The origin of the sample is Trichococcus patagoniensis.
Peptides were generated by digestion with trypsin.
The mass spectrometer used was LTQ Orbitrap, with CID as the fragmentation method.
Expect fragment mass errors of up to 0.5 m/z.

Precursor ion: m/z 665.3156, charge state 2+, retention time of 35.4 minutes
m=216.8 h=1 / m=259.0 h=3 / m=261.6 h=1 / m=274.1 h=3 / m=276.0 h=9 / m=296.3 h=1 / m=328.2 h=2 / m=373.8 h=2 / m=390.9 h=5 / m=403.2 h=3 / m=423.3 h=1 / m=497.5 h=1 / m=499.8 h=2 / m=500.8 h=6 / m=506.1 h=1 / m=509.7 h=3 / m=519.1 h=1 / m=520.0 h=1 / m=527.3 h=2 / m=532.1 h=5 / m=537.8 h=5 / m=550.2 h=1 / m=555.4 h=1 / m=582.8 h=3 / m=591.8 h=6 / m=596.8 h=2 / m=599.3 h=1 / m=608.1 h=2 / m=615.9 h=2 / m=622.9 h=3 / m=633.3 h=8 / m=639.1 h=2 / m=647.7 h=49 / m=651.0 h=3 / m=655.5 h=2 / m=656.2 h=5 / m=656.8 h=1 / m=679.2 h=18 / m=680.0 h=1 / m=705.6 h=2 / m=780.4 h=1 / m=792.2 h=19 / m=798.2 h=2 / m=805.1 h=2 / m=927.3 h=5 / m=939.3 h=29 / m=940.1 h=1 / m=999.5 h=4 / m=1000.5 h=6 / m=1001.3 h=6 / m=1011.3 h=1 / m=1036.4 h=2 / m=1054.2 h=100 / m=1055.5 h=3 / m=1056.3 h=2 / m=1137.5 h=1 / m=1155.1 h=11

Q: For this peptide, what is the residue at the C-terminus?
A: Arginine (R)

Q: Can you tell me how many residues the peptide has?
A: Residue count: 10.

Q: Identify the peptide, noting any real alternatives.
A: FQDFLM[Oxidation]EEVR - 99%

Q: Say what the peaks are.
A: b2-NH3+ 259.0; y2+ 274.1; b2+ 276.0; b3+ 390.9; y3+ 403.2; y4+ 532.1; y9++ 591.8; b5-H2O+ 633.3; b5+ 651.0; p-H2O++ 656.2; y5+ 679.2; y5+ M+1 680.0; y6+ 792.2; b7+ 927.3; y7+ 939.3; y7+ M+1 940.1; y8+ 1054.2; b9+ 1155.1

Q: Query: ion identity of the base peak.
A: You are looking at y8+ at m/z 1054.2, which corresponds to the last 8 residues (DFLMEEVR), charge 1+.

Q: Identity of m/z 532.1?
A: Assignment for m/z 532.1: y4+, i.e. the last 4 residues (EEVR), charge 1+.

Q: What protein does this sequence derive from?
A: Pyruvate-ferredoxin/flavodoxin oxidoreductase (C8U37_108128, A0A2T5IL92), residues 1131 to 1140.

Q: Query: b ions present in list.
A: b2, b3, b5, b7 and b9.